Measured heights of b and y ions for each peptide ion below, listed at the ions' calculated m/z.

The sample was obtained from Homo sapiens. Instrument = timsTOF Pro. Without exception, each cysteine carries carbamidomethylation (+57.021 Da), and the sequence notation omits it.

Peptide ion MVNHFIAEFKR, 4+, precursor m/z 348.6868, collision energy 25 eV
303.214 | 542 <y2>
450.282 | 785 <y3>
524.290 | 785 <y8^2>
579.325 | 357 <y4>
650.362 | 999 <y5>
763.446 | 400 <y6>
910.515 | 585 <y7>

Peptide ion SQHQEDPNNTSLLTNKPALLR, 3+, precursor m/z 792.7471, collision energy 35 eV
353.157 | 403 <b3>
481.215 | 611 <b4>
513.327 | 701 <y9^2>
569.377 | 701 <y5>
576.239 | 999 <b10^2>
725.285 | 149 <b6>
826.478 | 910 <y15^2>
912.562 | 328 <y8>
1012.542 | 462 <y18^2>
1138.731 | 164 <y10>

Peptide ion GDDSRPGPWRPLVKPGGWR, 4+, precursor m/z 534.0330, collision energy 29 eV
266.112 | 112 <b5^2>
286.651 | 316 <y5^2>
361.198 | 150 <y2>
375.115 | 183 <b4>
418.220 | 470 <y3>
475.241 | 845 <y4>
484.715 | 466 <b9^2>
531.216 | 150 <b5>
562.765 | 104 <b10^2>
572.294 | 999 <y5>
583.351 | 96 <y10^2>
611.292 | 42 <b11^2>
667.834 | 370 <b12^2>
676.391 | 291 <y11^2>
685.290 | 112 <b7>
700.389 | 96 <y6>
717.368 | 225 <b13^2>
753.428 | 296 <y13^2>
781.415 | 395 <b14^2>
782.343 | 179 <b8>
799.457 | 166 <y7>
801.954 | 246 <y14^2>